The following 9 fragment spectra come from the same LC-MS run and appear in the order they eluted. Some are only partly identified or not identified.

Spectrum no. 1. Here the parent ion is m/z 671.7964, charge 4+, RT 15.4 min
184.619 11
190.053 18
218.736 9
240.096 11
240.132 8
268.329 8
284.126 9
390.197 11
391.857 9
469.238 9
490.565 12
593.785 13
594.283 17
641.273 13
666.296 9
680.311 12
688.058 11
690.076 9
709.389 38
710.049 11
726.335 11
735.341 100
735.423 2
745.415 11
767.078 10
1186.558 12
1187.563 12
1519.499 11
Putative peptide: [+42.0106]-M[+15.9949]QSHVTSEEQPGEPHQRYDNEK (60%)
Fragment matches: y12²⁺ (735.341) | b1 (190.053) | y9²⁺ isotope (594.283) | b5 (641.273) | y9²⁺ (593.785) | y12³⁺ (490.565) | y9 isotope (1187.563) | y9 (1186.558) | y3 (390.197) | y12-H2O²⁺ (726.335) | PGE internal (284.126)

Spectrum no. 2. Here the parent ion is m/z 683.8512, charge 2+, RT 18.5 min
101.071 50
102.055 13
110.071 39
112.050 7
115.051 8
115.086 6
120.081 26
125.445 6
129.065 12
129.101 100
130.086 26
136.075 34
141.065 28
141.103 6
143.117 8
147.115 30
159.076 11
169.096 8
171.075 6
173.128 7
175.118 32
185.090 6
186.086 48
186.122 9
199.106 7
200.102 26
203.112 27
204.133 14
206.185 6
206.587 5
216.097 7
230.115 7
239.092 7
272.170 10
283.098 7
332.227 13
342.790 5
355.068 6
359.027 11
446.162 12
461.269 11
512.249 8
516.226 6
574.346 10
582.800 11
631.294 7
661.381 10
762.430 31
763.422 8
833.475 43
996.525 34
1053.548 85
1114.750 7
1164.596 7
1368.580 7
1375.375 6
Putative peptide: GGAQGYATSLEGKK (98%)
Modified residues: none
Calculated mass: 1365.6888 Da
Explained intensity: 63%
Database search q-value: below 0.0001
Order taken from the database: G12-K13
Fragment matches: y1-H2O (129.101) | y10 (1053.548) | immonium Q (101.071) | b3 (186.086) | y8 (833.475) | y9 (996.525) | immonium Y (136.075) | y7 (762.430) | y1 (147.115) | AQ internal (200.102) | y1-NH3 (130.086) | immonium E (102.055) | y3 (332.227) | GA internal (129.065) | y11-NH3²⁺ (582.800) | y4 (461.269) | y6 (661.381) | y5 (574.346) | GK internal (186.122) | b2 (115.051) | y11-NH3 (1164.596) | b6-H2O (516.226)

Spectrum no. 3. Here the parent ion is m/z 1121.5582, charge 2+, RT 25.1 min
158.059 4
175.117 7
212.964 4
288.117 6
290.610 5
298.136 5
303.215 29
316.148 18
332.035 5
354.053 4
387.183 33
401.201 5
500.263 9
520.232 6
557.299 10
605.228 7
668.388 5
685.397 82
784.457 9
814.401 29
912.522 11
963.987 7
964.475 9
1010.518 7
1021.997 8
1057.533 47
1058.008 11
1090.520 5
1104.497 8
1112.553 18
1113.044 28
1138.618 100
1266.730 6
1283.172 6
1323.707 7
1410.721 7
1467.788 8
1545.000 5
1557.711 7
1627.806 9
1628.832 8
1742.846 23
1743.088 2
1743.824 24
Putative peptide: VTDAIDC[+57.0215]GSGKPEQVPLGDRK (99%)
Modified residues: carbamidomethylation on C7
Calculated mass: 2241.1059 Da
Explained intensity: 69%
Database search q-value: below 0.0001
Order taken from the database: V1-D3, G8-G10, P12-E13, P16-D19, R20-K21
Fragment matches: y10 (1138.618) | y6 (685.397) | b4 (387.183) | y15²⁺ (814.401) | y2 (303.215) | p-NH3²⁺ (1113.044) | y16 (1742.846) | b3 (316.148) | p-H2O²⁺ (1112.553) | y8 (912.522) | y7 (784.457) | y15 (1627.806) | b5 (500.263) | y14 (1467.788) | b11 (1104.497) | b15 (1557.711) | y18²⁺ (963.987) | TDA internal (288.117) | y11 (1266.730) | b3-H2O (298.136) | TDAI internal (401.201)

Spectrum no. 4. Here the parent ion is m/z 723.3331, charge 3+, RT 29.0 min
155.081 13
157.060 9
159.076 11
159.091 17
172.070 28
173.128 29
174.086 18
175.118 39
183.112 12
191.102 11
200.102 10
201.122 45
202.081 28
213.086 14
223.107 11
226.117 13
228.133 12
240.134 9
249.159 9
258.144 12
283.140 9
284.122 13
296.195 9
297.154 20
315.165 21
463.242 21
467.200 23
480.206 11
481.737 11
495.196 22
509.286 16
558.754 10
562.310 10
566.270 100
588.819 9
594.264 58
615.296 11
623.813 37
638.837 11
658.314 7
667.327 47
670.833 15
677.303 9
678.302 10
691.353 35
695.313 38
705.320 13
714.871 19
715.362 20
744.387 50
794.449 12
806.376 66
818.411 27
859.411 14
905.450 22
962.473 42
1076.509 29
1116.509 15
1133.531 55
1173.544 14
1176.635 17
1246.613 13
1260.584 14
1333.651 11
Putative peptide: NSLYSGGQTSWQDPNEKEK (90%)
Modified residues: none
Calculated mass: 2166.9818 Da
Explained intensity: 15%
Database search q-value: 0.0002
Order taken from the database: N1-S2, Y4-T9, W11-Q12, P14-K19
Fragment matches: y6 (744.387) | b2 (202.081) | b3 (315.165) | b3-H2O (297.154) | a2 (174.086) | immonium W (159.091) | y7 (859.411) | y10 (1260.584) | y9 (1173.544) | y2-H2O (258.144)

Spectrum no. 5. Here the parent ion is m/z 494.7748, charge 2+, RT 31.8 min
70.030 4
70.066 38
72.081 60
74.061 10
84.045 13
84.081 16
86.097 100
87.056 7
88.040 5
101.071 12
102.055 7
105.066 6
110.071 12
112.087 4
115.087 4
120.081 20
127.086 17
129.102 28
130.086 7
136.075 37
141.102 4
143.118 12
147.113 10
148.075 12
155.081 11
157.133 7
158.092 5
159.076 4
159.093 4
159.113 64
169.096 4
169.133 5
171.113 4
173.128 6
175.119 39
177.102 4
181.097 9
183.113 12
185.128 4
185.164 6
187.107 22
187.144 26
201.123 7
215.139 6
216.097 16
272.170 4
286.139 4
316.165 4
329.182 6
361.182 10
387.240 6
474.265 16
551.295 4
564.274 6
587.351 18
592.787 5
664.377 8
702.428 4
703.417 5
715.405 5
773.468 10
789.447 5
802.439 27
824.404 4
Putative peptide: SVSQLIADR (99%)
Modified residues: none
Calculated mass: 987.5349 Da
Explained intensity: 51%
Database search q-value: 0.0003
Order taken from the database: S1-V2, A7-D8
Fragment matches: immonium L/I (86.097) | a2 (159.113) | immonium V (72.081) | y1 (175.119) | y7 (802.439) | b2 (187.107) | y5 (587.351) | y4 (474.265) | SQ internal (216.097) | immonium Q-NH3 (84.045) | immonium Q (101.071) | y3 (361.182) | IA-CO internal (157.133) | SQL internal (329.182) | y1-NH3 (158.092) | immonium D (88.040) | y6 (715.405) | b2-H2O (169.096) | immonium R-NH3 (112.087) | IA internal (185.128)

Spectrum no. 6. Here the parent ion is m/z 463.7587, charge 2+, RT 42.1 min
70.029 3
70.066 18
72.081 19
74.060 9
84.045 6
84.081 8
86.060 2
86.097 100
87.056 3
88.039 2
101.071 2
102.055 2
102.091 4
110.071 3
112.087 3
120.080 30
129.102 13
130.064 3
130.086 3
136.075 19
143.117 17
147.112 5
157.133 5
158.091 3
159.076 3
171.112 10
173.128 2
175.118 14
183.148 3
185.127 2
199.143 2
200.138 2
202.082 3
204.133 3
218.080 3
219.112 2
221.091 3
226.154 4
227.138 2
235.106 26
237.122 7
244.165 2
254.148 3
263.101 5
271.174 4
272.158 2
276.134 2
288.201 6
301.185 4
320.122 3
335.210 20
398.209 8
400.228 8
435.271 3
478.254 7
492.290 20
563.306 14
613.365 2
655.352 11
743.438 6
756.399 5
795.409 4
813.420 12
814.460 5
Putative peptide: LGTYGFIR (99%)
Modified residues: none
Calculated mass: 925.5022 Da
Explained intensity: 55%
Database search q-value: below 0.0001
Order taken from the database: none
Fragment matches: immonium L/I (86.097) | immonium F (120.080) | y4 (492.290) | immonium Y (136.075) | a2 (143.117) | y1 (175.118) | y7 (813.420) | y5 (655.352) | b2 (171.112) | immonium T (74.060) | y7-H2O²⁺ (398.209) | y2 (288.201) | y6 (756.399) | y7-H2O (795.409) | y2-NH3 (271.174) | y1-NH3 (158.091) | immonium R-NH3 (112.087) | b3-H2O (254.148) | y3 (435.271) | YG internal (221.091) | GT internal (159.076) | b3 (272.158) | a3 (244.165)

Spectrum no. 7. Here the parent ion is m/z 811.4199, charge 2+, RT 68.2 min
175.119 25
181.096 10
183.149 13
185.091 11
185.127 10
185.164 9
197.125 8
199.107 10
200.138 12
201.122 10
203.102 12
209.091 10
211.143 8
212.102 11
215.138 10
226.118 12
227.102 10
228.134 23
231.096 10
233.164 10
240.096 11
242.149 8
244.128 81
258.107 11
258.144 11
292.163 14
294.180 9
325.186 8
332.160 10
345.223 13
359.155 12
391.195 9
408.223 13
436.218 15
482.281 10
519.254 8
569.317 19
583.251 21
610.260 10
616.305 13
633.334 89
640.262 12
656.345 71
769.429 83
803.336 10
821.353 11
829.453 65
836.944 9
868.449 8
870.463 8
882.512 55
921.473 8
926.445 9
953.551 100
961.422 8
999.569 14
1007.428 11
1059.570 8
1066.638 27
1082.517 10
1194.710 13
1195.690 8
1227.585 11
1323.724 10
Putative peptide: TTFSWGIPVPQNFK (90%)
Modified residues: none
Calculated mass: 1620.8300 Da
Explained intensity: 21%
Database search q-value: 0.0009
Order taken from the database: F3-I7, P8-V9, P10-Q11, F13-K14
Fragment matches: y5 (633.334) | y7 (829.453) | y3 (408.223) | y5-NH3 (616.305) | b2 (203.102) | b2-H2O (185.091) | b3-H2O (332.160) | y2 (294.180) | y3-NH3 (391.195) | y4-NH3 (519.254) | VPQ internal (325.186)

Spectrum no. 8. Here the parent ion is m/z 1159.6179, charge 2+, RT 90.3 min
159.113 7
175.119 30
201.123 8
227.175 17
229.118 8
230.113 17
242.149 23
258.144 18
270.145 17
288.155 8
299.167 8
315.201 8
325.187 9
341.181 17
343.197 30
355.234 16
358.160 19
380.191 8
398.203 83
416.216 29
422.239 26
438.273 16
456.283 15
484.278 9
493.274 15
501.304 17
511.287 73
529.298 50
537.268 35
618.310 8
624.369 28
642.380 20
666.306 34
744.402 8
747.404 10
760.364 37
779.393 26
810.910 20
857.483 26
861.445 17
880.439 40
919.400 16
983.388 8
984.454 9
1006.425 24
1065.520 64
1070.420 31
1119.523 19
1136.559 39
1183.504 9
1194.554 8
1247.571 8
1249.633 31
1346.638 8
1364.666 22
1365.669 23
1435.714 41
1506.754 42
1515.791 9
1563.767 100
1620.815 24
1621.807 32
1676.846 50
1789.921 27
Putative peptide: SVTAGIILGAADLAGQTLEDFQK (99%)
Modified residues: none
Calculated mass: 2317.2165 Da
Explained intensity: 71%
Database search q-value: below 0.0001
Order taken from the database: S1-T3, A4-G5, G15-Q16, F21-K23
Fragment matches: y15 (1563.767) | b5-H2O (398.203) | b6-H2O (511.287) | y9 (1065.520) | y16 (1676.846) | b6 (529.298) | y14 (1506.754) | y13 (1435.714) | y7 (880.439) | y10 (1136.559) | y4 (537.268) | y5 (666.306) | y11 (1249.633) | QTL internal (343.197) | b5 (416.216) | b7-H2O (624.369) | y17 (1789.921) | y6 (779.393) | y3 (422.239) | y12 isotope (1365.669) | y12 (1364.666) | b7 (642.380) | LED internal (358.160) | y10-NH3 (1119.523) | y2-NH3 (258.144) | b4-H2O (341.181) | QT internal (230.113) | II internal (227.175) | a6 (501.304) | b3-H2O (270.145) | AGII internal (355.234) | QTL-H2O internal (325.187) | VT internal (201.123) | b3 (288.155) | DL internal (229.118) | a2 (159.113)
Looks chimeric with: IQGIGAGFIPGNADTSLLDEVVQISGEDSMAM[+15.9949]AR (3+), giving y1 (175.119) | b2 (242.149) | b8 (744.402) | b9 (857.483) | y9 (983.388) | y10 (1070.420) | y11 (1183.504)

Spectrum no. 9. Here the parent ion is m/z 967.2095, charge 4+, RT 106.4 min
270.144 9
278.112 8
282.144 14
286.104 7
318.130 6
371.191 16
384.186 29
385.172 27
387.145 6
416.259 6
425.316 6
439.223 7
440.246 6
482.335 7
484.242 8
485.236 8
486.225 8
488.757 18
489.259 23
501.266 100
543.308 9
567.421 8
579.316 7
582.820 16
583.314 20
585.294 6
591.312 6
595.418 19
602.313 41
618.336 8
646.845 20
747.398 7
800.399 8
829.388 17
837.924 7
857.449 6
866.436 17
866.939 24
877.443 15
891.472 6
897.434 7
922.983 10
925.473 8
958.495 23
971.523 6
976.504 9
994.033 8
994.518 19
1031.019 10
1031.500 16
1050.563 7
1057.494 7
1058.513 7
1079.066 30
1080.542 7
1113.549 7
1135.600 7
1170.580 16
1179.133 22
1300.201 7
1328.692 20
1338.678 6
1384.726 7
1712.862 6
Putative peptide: TC[+57.0215]GPLQTALDLWKDISFNYTSTDTSDFSVTPTANV (60%)
Fragment matches: y5 (501.266) | y6 (602.313) | PTAN internal (384.186) | b8 (829.388) | b11 (1170.580) | TPTA internal (371.191) | b18²⁺ (1031.019) | PTA internal (270.144) | y5-NH3 (484.242) | b14²⁺ (800.399) | b10 (1057.494) | b15 (1712.862) | y6-NH3 (585.294) | PLQT internal (440.246) | TDT internal (318.130)

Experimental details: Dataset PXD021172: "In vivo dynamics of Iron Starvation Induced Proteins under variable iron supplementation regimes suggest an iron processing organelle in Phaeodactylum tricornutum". Material from Phaeodactylum tricornutum was analysed. Conditions of this sample: material: cells. Digestion: trypsin. Instrument: Q Exactive Plus.